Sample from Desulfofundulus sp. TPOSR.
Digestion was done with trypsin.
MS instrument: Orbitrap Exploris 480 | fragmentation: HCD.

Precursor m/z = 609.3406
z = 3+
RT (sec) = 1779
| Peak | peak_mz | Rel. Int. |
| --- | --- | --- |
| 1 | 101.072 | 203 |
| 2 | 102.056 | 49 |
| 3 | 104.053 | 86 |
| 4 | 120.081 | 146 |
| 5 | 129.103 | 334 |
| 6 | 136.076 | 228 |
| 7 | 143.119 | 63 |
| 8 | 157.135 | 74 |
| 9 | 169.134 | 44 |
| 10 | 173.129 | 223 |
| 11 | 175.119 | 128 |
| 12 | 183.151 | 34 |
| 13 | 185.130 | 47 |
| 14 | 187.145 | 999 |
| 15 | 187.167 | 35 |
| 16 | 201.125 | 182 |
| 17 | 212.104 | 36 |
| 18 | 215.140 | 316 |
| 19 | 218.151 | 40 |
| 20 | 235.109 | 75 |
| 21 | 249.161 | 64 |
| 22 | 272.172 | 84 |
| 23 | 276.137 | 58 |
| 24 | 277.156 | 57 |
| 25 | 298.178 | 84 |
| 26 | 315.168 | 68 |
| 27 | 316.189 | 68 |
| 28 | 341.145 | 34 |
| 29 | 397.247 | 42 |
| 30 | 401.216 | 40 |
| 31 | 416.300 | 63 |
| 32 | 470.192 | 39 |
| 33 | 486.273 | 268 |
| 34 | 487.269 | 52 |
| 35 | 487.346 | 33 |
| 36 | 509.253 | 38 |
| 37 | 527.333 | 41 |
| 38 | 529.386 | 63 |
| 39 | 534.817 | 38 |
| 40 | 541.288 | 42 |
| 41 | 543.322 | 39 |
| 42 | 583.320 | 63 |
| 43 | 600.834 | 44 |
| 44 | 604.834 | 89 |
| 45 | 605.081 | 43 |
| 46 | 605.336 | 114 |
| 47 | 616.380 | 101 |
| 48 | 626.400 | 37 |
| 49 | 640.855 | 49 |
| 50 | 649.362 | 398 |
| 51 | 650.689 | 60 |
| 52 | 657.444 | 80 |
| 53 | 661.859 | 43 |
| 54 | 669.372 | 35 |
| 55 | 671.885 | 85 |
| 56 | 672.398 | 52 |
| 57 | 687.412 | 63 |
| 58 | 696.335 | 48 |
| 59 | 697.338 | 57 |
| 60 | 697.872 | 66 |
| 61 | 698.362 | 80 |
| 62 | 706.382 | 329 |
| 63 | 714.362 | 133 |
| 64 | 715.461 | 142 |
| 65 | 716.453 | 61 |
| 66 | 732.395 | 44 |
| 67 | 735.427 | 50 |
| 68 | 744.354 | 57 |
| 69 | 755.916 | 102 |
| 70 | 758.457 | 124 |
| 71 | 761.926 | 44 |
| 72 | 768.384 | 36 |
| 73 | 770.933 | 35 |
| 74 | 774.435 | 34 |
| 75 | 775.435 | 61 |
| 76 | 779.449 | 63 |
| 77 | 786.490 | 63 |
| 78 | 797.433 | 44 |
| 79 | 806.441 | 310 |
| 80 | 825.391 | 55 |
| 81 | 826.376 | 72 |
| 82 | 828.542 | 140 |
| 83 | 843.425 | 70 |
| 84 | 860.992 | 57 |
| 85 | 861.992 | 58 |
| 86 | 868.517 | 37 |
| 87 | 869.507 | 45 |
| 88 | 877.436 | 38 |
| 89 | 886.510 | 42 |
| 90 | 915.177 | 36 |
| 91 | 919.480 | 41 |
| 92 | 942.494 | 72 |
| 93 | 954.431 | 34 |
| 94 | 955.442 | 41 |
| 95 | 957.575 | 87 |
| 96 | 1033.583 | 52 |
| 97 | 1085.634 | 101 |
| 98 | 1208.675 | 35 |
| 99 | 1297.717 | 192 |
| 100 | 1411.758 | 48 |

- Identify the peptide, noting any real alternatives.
  TLTVNPDQELVERLKA
Posterior probability: 0.99
Also possible: none in contention

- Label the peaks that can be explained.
  101.072 -> imm(Q); 102.056 -> imm(E); 187.145 -> a2; 201.125 -> y2-NH3; 212.104 -> NP internal; 215.140 -> b2; 218.151 -> y2; 298.178 -> b3-H2O; 315.168 -> TVN internal; 316.189 -> b3; 341.145 -> PDQ internal; 397.247 -> b4-H2O; 470.192 -> PDQE internal; 527.333 -> ERLK internal; 543.322 -> y9++; 600.834 -> y10++; 616.380 -> y5; 640.855 -> y11-NH3++; 649.362 -> y11++; 697.872 -> y12-NH3++; 706.382 -> y12++; 755.916 -> y13++; 797.433 -> y14-H2O++; 806.441 -> y14++; 957.575 -> y8; 1085.634 -> y9; 1297.717 -> y11; 1411.758 -> y12

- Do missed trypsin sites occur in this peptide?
  2, C-terminal to R13 and K15.

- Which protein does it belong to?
  Rqc2 homolog RqcH (rqcH, A0A1M6BR34, Desulfofundulus thermosubterraneus), residues 570 to 585.

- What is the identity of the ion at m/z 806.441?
  The ion at m/z 806.441 is y14++, corresponding to the last 14 residues (TVNPDQELVERLKA), charge 2+.

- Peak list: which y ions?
  y2, y5, y8, y9, y10, y11, y12, y13 and y14.